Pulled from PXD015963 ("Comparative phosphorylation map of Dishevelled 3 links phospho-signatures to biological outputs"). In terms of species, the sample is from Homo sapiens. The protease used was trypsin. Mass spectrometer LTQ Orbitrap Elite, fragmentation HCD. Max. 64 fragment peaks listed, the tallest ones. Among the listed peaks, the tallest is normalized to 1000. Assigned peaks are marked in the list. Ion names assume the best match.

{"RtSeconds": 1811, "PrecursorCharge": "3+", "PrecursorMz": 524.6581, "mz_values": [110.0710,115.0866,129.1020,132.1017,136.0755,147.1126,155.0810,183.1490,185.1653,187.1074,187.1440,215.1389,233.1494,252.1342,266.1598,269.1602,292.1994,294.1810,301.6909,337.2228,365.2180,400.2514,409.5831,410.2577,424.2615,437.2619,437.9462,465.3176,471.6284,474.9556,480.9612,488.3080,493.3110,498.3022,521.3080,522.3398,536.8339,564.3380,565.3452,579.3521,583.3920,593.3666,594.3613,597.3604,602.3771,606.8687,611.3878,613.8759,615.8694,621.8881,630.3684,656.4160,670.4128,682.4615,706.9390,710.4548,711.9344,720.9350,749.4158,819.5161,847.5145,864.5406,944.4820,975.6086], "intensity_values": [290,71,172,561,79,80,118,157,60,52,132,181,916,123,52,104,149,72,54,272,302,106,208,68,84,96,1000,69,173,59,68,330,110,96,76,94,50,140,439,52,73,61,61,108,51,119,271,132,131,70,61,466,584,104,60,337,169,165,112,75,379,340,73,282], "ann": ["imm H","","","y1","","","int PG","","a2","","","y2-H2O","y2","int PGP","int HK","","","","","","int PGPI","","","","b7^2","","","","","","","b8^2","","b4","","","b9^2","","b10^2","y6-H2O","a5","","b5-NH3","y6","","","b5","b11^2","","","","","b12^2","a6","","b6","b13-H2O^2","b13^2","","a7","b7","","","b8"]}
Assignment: VLREIVHKPGPITL - 0.99
Modified residues: none; Calculated mass: 1570.9559 Da; Explained intensity: 55%; Cleavages seen: 10 of 13; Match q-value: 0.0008; From protein: Segment polarity protein dishevelled homolog DVL-3 (DVL3, Q92997); Location: 318-331; Species: Homo sapiens